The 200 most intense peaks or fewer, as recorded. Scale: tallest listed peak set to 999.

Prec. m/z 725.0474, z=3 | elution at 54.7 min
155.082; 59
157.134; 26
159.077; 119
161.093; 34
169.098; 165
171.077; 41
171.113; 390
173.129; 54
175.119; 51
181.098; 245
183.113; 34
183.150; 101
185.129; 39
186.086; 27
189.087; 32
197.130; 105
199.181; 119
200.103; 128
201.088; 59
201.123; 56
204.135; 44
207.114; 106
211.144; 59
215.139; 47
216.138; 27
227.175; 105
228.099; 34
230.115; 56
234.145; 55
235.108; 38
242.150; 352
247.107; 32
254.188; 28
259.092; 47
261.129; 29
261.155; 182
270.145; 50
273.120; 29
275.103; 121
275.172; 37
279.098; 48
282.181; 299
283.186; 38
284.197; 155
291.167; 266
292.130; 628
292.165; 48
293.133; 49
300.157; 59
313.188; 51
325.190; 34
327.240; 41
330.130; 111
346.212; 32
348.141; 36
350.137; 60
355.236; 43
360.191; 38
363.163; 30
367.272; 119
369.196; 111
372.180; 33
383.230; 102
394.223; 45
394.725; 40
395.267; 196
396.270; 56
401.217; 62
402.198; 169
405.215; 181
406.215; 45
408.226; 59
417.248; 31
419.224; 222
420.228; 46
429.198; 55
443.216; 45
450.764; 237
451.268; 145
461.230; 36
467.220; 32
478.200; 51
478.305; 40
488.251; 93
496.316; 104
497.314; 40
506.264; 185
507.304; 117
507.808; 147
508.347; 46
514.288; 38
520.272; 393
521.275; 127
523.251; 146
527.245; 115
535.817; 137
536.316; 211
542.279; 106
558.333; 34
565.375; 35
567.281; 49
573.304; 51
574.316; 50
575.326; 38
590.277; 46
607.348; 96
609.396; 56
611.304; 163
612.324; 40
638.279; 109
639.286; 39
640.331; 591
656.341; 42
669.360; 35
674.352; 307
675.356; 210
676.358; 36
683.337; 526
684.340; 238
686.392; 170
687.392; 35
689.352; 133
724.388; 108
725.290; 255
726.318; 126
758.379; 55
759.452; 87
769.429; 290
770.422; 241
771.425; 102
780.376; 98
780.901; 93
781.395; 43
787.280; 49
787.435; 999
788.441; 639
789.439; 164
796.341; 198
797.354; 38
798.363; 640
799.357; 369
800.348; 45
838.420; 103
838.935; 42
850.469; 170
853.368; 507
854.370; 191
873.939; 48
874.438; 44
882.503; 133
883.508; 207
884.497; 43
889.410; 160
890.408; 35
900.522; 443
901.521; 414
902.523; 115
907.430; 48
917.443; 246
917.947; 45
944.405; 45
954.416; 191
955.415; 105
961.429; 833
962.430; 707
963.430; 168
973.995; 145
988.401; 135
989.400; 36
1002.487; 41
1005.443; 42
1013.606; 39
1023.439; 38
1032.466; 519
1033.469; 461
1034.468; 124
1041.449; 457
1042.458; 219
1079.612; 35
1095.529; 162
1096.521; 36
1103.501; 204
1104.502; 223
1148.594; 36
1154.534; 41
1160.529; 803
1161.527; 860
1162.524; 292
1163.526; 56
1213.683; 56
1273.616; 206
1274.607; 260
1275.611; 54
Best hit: YQLTPALILGAAYDYTQGSK (99%)
Modified residues: none
Elemental formula: C100H153N23O31
Precursor mass error: +4.6 ppm
Intensity explained: 58%
Bond coverage: 16 of 19
Residues the ladder does not order: Y1-Q2, P5-A6, S19-K20
Fragment assignments: 787.44 = b7, 1161.53 = y11 isotope, 961.43 = y8, 1160.53 = y11, 962.43 = y8 isotope, 798.36 = y7, 788.44 = b7 isotope, 292.13 = b2, 683.34 = y6, 1032.47 = y9, 1033.47 = y9 isotope, 900.52 = b8, 901.52 = b8 isotope, 520.27 = y5, 171.11 = int. LG, 242.15 = int. QL, 674.35 = b6, 282.18 = int. PAL, 1162.52 = y11 2nd isotope, 769.43 = b7-H2O, 291.17 = y3, 684.34 = y6 isotope, 1104.50 = y10 isotope, 419.22 = y4, 675.36 = b6 isotope, 1273.62 = y12, 1103.50 = y10, 395.27 = int. PALI, 506.26 = b4, 405.22 = b3, 402.20 = y4-NH3, 963.43 = y8 2nd isotope, 169.10 = int. PA, 789.44 = b7 2nd isotope, 284.20 = int. ILG, 882.50 = b8-H2O, 200.10 = int. GAA, 521.28 = y5 isotope, 1034.47 = y9 2nd isotope, 275.10 = b2-NH3, 199.18 = int. LI-CO, 902.52 = b8 2nd isotope, 207.11 = int. AY-CO, 197.13 = int. LT-H2O, 227.18 = int. LI, 383.23 = int. LTPA, 488.25 = b4-H2O, 401.22 = y4-H2O, 350.14 = int. AYD, 1163.53 = y11 3rd isotope, 396.27 = int. PALI isotope, 230.12 = int. TQ, 234.15 = y2, 313.19 = int. LGAA, 270.15 = int. TPA, 293.13 = b2 isotope, 279.10 = int. YD, 215.14 = int. LT, 420.23 = y4 isotope, 508.35 = int. PALIL, 944.41 = y8-NH3, 406.22 = b3 isotope, 355.24 = int. ILGA, 656.34 = b6-H2O, 1013.61 = b9, 185.13 = int. AL, 283.19 = int. PAL isotope, 235.11 = int. AY, 676.36 = b6 2nd isotope, 565.38 = int. PALILG, 273.12 = int. QGS, 216.14 = y2-H2O, 186.09 = int. QG, 157.13 = int. AL-CO

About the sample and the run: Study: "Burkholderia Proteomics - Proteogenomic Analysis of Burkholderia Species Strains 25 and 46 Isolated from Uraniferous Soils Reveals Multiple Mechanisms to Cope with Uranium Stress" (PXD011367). Sample origin: Burkholderia sp. H5.7(2011). Sample details: strain: SRS-46; genome: SAMN08567954; material: cells; treatment: untreated (no uranium); dose: 0 µM uranium; time: 1 day; medium: 4 M medium with 0.04% yeast extract. The proteins underwent trypsin digestion. Tandem mass spectra were obtained on Q Exactive.